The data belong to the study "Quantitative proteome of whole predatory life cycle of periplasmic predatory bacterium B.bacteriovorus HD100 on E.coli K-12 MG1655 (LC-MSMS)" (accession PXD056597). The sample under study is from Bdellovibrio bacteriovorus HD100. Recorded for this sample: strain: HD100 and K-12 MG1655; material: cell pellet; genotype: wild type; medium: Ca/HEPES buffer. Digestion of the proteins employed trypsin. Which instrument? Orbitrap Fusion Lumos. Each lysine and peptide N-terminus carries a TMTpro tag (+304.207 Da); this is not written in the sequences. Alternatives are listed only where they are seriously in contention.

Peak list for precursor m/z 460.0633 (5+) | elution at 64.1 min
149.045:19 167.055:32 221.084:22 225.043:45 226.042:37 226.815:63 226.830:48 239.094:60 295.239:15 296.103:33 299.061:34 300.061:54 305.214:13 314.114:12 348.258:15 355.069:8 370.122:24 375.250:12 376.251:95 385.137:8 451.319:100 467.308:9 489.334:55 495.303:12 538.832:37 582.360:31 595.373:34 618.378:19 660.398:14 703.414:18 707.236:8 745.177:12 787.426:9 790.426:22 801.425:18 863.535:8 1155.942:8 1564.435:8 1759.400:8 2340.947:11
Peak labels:
451.319,y1
376.251,b1
489.334,b2
538.832,y7++
595.373,y8++
582.360,y2
790.426,b5
618.378,b3
801.425,b13++
703.414,y10++
348.258,a1
305.214,tag ion
863.535,y5
Leading candidate: ALEGDTSEIGRPAIMK, 99%
Modified residues: only the fixed ones
Molecular formula: C87[13C]14H172N22[15N]4O31S
Intensity explained: 43%
Backbone bonds with an ion: 11 of 15
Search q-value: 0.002
Protein match: Elongation factor Tu (tuf, Q6MJ00)
Protein positions: 178-193
Order not fixed by the main ion series: G4-D5, S7-E8, G10-R11, P12-A13